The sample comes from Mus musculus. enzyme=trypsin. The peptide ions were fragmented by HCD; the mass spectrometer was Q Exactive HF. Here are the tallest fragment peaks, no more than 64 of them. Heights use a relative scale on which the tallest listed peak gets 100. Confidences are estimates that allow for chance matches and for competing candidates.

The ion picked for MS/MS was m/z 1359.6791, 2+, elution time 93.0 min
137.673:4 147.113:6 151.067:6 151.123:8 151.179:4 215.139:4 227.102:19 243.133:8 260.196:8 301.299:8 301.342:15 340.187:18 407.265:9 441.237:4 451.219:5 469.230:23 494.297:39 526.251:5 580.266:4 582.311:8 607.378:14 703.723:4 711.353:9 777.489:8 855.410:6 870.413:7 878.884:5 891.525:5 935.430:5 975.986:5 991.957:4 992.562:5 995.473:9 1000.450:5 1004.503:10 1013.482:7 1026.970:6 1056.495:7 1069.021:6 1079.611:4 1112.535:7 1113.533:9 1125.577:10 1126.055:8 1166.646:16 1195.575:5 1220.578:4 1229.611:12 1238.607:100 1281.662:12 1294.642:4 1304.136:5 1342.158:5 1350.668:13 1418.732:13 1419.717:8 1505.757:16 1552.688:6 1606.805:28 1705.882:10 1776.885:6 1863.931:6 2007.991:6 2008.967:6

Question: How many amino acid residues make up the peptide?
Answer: 26 residues in total.

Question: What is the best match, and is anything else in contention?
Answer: IEPELEGSSAVTSHDSSTNGLISFIK
Estimated probability: 99%

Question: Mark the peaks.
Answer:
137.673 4 none
147.113 6 y1
151.067 6 none
151.123 8 none
151.179 4 none
215.139 4 a2
227.102 19 int EP
243.133 8 b2
260.196 8 y2
301.299 8 none
301.342 15 none
340.187 18 b3
407.265 9 y3
441.237 4 a4
451.219 5 b4-H2O
469.230 23 b4
494.297 39 y4
526.251 5 int PELEG
580.266 4 none
582.311 8 b5
607.378 14 y5
703.723 4 none
711.353 9 b6
777.489 8 y7
855.410 6 b8
870.413 7 none
878.884 5 none
891.525 5 y8
935.430 5 none
975.986 5 y19++
991.957 4 none
992.562 5 y9
995.473 9 b10-H2O
1000.450 5 none
1004.503 10 y20++
1013.482 7 b10
1026.970 6 none
1056.495 7 b21++
1069.021 6 y21++
1079.611 4 y10
1112.535 7 b11
1113.533 9 b11 M+1
1125.577 10 y22++
1126.055 8 none
1166.646 16 y11
1195.575 5 b12-H2O
1220.578 4 none
1229.611 12 y24-H2O++
1238.607 100 y24++
1281.662 12 y12
1294.642 4 y25-NH3++
1304.136 5 none
1342.158 5 none
1350.668 13 p-H2O++
1418.732 13 y13
1419.717 8 none
1505.757 16 y14
1552.688 6 b15
1606.805 28 y15
1705.882 10 y16
1776.885 6 y17
1863.931 6 y18
2007.991 6 y20
2008.967 6 none

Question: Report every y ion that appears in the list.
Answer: y1, y2, y3, y4, y5, y7, y8, y9, y10, y11, y12, y13, y14, y15, y16, y17, y18, y19, y20, y21, y22 and y24.

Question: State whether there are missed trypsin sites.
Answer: Missed sites: 0.

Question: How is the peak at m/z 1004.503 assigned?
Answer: m/z 1004.503 = y20++; the last 20 residues (GSSAVTSHDSSTNGLISFIK), charge 2+.